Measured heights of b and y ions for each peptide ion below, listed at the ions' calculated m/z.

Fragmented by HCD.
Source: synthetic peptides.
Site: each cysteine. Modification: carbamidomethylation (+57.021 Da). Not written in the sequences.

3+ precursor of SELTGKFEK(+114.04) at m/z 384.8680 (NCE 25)
Peak: 823.431 / 40 = y_6
Peak: 722.383 / 46 = y_5
Peak: 665.362 / 29 = y_4
Peak: 537.267 / 8 = y_3
Peak: 468.761 / 11 = y_7++
Peak: 412.219 / 20 = y_6++
Peak: 390.198 / 6 = y_2
Peak: 361.695 / 5 = y_5++
Peak: 333.184 / 13 = y_4++
Peak: 330.166 / 6 = b_3
Peak: 261.156 / 17 = y_1
Peak: 217.082 / 100 = b_2

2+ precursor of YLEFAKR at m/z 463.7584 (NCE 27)
Peak: 763.446 / 19 = y_6
Peak: 650.362 / 100 = y_5
Peak: 521.319 / 31 = y_4
Peak: 406.197 / 7 = b_3
Peak: 382.227 / 21 = y_6++
Peak: 374.251 / 8 = y_3
Peak: 325.685 / 9 = y_5++
Peak: 303.214 / 2 = y_2
Peak: 277.155 / 27 = b_2
Peak: 261.163 / 1 = y_4++
Peak: 175.119 / 6 = y_1

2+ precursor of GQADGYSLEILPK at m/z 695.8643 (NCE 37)
Peak: 1205.641 / 4 = y_11
Peak: 1134.604 / 3 = y_10
Peak: 1019.577 / 5 = y_9
Peak: 962.556 / 2 = y_8
Peak: 799.492 / 10 = y_7
Peak: 712.460 / 4 = y_6
Peak: 599.376 / 6 = y_5
Peak: 470.334 / 9 = y_4
Peak: 372.151 / 2 = b_4
Peak: 357.250 / 27 = y_3
Peak: 257.124 / 13 = b_3
Peak: 244.166 / 100 = y_2
Peak: 186.087 / 96 = b_2
Peak: 147.113 / 15 = y_1

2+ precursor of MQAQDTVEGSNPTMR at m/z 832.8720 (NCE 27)
Peak: 1405.638 / 81 = y_13
Peak: 1334.600 / 41 = y_12
Peak: 1206.542 / 60 = y_11
Peak: 1161.484 / 4 = b_11
Peak: 1091.515 / 41 = y_10
Peak: 1047.441 / 2 = b_10
Peak: 990.467 / 42 = y_9
Peak: 903.388 / 7 = b_8
Peak: 891.399 / 100 = y_8
Peak: 774.345 / 6 = b_7
Peak: 762.356 / 68 = y_7
Peak: 705.335 / 10 = y_6
Peak: 703.322 / 6 = y_13++
Peak: 675.277 / 6 = b_6
Peak: 667.804 / 2 = y_12++
Peak: 618.303 / 14 = y_5
Peak: 574.229 / 13 = b_5
Peak: 504.260 / 38 = y_4
Peak: 459.202 / 14 = b_4
Peak: 407.207 / 5 = y_3
Peak: 331.143 / 30 = b_3
Peak: 306.159 / 3 = y_2
Peak: 260.106 / 74 = b_2
Peak: 175.119 / 8 = y_1

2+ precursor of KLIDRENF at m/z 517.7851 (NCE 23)
Peak: 906.468 / 87 = y_7
Peak: 869.484 / 2 = b_7
Peak: 793.384 / 100 = y_6
Peak: 755.441 / 5 = b_6
Peak: 680.300 / 24 = y_5
Peak: 626.398 / 1 = b_5
Peak: 565.273 / 15 = y_4
Peak: 470.297 / 11 = b_4
Peak: 435.246 / 18 = b_7++
Peak: 409.172 / 2 = y_3
Peak: 378.224 / 1 = b_6++
Peak: 355.270 / 8 = b_3
Peak: 280.129 / 3 = y_2
Peak: 242.186 / 16 = b_2
Peak: 166.086 / 4 = y_1

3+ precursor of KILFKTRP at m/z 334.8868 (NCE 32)
Peak: 761.467 / 13 = y_6
Peak: 648.383 / 56 = y_5
Peak: 501.314 / 47 = y_4
Peak: 437.779 / 7 = y_7++
Peak: 381.237 / 17 = y_6++
Peak: 373.219 / 100 = y_3
Peak: 355.270 / 5 = b_3
Peak: 324.695 / 17 = y_5++
Peak: 272.172 / 13 = y_2
Peak: 251.161 / 3 = y_4++
Peak: 242.186 / 2 = b_2
Peak: 116.071 / 11 = y_1

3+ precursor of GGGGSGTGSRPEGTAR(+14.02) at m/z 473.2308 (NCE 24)
Peak: 652.321 / 36 = y_14++
Peak: 644.336 / 5 = y_6
Peak: 623.810 / 31 = y_13++
Peak: 595.300 / 57 = y_12++
Peak: 551.784 / 100 = y_11++
Peak: 523.273 / 27 = y_10++
Peak: 472.749 / 50 = y_9++
Peak: 444.238 / 4 = y_8++
Peak: 400.722 / 2 = y_7++
Peak: 373.147 / 1 = b_6
Peak: 322.672 / 3 = y_6++
Peak: 316.125 / 10 = b_5
Peak: 229.093 / 8 = b_4
Peak: 172.072 / 8 = b_3
Peak: 115.050 / 10 = b_2